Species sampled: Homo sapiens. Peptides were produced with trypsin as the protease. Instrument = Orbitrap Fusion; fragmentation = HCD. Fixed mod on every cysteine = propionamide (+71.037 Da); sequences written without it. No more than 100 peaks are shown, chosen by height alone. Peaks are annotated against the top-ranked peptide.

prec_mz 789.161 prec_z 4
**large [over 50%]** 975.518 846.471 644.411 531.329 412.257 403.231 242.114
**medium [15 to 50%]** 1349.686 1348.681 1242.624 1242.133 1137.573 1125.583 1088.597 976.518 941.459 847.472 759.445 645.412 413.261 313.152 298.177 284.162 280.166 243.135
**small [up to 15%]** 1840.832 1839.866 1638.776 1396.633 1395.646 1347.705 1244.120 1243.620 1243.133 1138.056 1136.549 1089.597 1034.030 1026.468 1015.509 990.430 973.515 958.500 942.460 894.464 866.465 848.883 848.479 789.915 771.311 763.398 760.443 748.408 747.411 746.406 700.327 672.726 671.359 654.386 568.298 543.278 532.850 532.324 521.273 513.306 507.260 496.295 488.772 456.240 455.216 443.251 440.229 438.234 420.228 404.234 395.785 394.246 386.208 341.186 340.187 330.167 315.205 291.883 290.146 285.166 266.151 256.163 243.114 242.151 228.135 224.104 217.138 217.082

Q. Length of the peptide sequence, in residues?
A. The peptide is 28 residues long.

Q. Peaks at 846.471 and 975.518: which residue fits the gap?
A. Taking the difference yields 129.047, in agreement with glutamate (E), residue mass 129.043.

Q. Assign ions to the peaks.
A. 290.146: y2 +DR; 403.231: y3 +L; 531.329: y4 +K; 644.411: y5 +L; 759.445: y6 +D; 846.471: y7 +S; 975.518: y8 +E; 1088.597: y9 +L; 1347.705: y11 +MQ; 1242.133: y21(2+); 456.240: b5; 543.278: b6 +S; 1125.583: b11; 386.208: y3-17; 242.114: b3-18; 438.234: b5-18; 217.082: internal ES; 242.151: internal QL; 243.135: internal LE; 266.151: internal PVS-18; 280.166: internal TPV-18; 284.162: internal PVS; 298.177: internal TPV; 315.205: internal VSK; 330.167: internal LES; 340.187: internal PLE; 412.257: internal PVSK; 440.229: internal ARPD; 455.216: internal PLED; 568.298: internal PLEDI; 285.166: internal PVS+i; 404.234: y3+i; 413.261: internal PVSK+i; 645.412: y5+i; 760.443: y6+i; 847.472: y7+i; 848.479: y7+2i; 976.518: y8+i; 1089.597: y9+i; 1242.624: y21(2+)+i; 1243.133: y21(2+)+2i

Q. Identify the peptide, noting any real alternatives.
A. GTTPVSKPLEDIEARPDMQLESDLKLDR
Assignment confidence: 99%

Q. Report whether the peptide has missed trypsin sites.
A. Count: 1. Location: after K25.